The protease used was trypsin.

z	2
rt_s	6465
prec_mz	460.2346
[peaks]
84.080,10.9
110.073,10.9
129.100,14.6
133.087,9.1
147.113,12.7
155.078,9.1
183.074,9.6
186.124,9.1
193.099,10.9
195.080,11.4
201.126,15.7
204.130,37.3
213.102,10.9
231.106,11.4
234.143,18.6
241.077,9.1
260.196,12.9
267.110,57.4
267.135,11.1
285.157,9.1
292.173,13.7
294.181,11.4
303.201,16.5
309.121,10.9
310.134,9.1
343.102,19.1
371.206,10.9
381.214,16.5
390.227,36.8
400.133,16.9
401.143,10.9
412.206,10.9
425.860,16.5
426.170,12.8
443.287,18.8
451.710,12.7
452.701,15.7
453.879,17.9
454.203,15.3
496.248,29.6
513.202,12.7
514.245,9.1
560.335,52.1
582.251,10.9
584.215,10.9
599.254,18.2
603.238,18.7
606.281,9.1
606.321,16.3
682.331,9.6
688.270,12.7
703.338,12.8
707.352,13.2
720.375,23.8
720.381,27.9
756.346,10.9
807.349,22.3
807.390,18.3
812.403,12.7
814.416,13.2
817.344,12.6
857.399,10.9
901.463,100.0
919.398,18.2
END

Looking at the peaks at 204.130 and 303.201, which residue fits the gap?
The residue matching the gap of 99.071 is valine (V), residue mass 99.068.

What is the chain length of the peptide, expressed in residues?
It has 9 residues.

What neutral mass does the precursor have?
From (m/z − 1.00728) × 2 we get 918.455 Da.

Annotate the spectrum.
147.113,y1 +K
204.130,y2 +G
303.201,y3 +V
390.227,y4 +S
560.335,y6 +GL
720.375,y7 +C(cam)
129.100,y1-H2O
186.124,y2-H2O
703.338,y7-NH3
183.074,b2-NH3
343.102,b3-NH3
400.133,b4-NH3
513.202,b5-NH3
599.254,b6-H2O
756.346,b8-NH3
84.080,immonium K-NH3

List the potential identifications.
* QAC(cam)GLSVGK (secure)

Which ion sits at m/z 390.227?
The identity of the m/z 390.227 peak is y4: the last 4 residues (SVGK), charge 1+.

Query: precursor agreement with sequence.
-5.1 ppm, based on a calculated m/z of 460.2369.

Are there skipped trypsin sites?
Missed sites: 0.